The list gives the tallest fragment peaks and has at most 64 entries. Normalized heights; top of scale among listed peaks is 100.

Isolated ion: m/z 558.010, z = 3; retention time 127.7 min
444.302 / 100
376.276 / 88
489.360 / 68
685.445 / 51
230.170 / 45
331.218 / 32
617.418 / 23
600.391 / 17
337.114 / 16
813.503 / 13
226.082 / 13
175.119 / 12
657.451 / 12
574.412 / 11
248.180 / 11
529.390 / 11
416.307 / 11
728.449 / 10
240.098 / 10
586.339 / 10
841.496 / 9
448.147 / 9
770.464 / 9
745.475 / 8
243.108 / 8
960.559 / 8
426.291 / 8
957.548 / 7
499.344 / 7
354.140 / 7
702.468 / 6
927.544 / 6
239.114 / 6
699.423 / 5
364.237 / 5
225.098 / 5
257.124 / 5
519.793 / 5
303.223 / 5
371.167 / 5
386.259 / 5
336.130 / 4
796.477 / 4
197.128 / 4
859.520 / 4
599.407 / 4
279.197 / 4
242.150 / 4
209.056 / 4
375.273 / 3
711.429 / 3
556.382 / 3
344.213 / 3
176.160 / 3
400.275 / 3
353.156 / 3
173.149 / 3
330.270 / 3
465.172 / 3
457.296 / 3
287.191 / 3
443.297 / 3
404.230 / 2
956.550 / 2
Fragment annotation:
m/z 376.276: y1
m/z 489.360: y2
m/z 617.418: y3
m/z 745.475: y4
m/z 859.520: y5
m/z 331.218: b1
m/z 444.302: b2
m/z 685.445: b4
m/z 813.503: b5
m/z 927.544: b6
m/z 599.407: y3-H2O
m/z 600.391: y3-NH3
m/z 728.449: y4-NH3
m/z 426.291: b2-H2O
m/z 796.477: b5-NH3
m/z 303.223: a1
m/z 416.307: a2
m/z 529.390: a3
m/z 657.451: a4
m/z 242.150: int(LQ)
m/z 243.108: int(QN)
m/z 257.124: int(QQ)
m/z 371.167: int(QQN)
m/z 230.170: intact tag
Top hit: [TMT6plex]-TLLQQNQQLK[TMT6plex] - 99%
Elemental formula: C68[13C]8H132N18[15N]2O21; Calculated monoisotopic mass: 1671.0085 Da; Share of listed intensity explained: 69%; Backbone bonds with an ion: 8 of 9; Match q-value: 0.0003; Protein match: Golgin subfamily A member 3 (GOLGA3, Q08378); Protein positions: 1362-1371; Taxon: Homo sapiens; Neutral mass: 1671.008 Da; Residues the ladder does not order: L3-Q4

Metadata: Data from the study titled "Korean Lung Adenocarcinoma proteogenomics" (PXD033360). Origin (species): Homo sapiens. The digesting enzyme was trypsin. MS instrument: Q Exactive | fragmentation: HCD.